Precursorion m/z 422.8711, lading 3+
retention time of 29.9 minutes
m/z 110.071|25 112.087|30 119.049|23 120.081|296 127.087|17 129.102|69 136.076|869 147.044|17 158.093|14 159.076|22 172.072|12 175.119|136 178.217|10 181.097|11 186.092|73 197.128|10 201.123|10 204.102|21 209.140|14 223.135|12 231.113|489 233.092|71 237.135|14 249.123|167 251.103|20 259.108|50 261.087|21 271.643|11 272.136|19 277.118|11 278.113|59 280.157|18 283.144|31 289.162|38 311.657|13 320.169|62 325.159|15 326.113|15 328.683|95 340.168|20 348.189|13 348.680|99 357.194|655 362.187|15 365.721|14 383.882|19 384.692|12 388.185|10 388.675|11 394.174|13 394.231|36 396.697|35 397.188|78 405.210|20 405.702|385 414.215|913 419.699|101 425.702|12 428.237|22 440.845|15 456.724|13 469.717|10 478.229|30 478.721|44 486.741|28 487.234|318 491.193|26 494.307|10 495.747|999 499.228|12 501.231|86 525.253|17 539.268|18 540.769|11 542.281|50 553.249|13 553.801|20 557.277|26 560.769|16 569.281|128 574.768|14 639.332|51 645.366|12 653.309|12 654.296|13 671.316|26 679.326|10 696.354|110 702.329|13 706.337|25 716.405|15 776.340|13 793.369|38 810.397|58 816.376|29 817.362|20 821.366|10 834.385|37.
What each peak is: y1 +R (175.119), y2 +N (289.162), y3(2+) +R (223.135), y4(2+) +N (280.157), y5(2+) +P (328.683), y6(2+) +G (357.194), y7(2+) +N (414.215), y8(2+) +Y (495.747), y9(2+) +F (569.281), b2 +EF (277.118), y1-17 (158.093), y2-17 (272.136), y3-17 (428.237), y4-17 (542.281), y4-17(2+) (271.643), y5-17 (639.332), y5-17(2+) (320.169), y6-17 (696.354), y6-17(2+) (348.680), y7-17 (810.397), y7-17(2+) (405.702), y8-17(2+) (487.234), y9-17(2+) (560.769), b2-18 (259.108), a2 (249.123), internal NG (172.072), internal YN (278.113), immonium R-17 (112.087), immonium F (120.081), immonium Y (136.076)
Interpretation: EFYNGPNRNR, very strong
PTMs: none
Molecular formula: C54H79N19O17
Calculated mass: 1265.5901 Da
Matched intensity: 73%
Backbone bonds with an ion: 9 of 9
Protein match: Monocarboxylate transporter 5 (SLC16A4, O15374)
Location: 261-270
Taxon: Homo sapiens
Neutral mass: 1265.591 Da

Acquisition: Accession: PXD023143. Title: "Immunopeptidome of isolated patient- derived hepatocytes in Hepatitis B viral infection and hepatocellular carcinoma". Sample source (organism): Homo sapiens. Sample conditions: extract: HLA-I bound peptides (immunoprecipitation). Take into account that no protease digestion was applied to these peptides. Peptides were fragmented with HCD and the spectra were recorded on Orbitrap Fusion Lumos.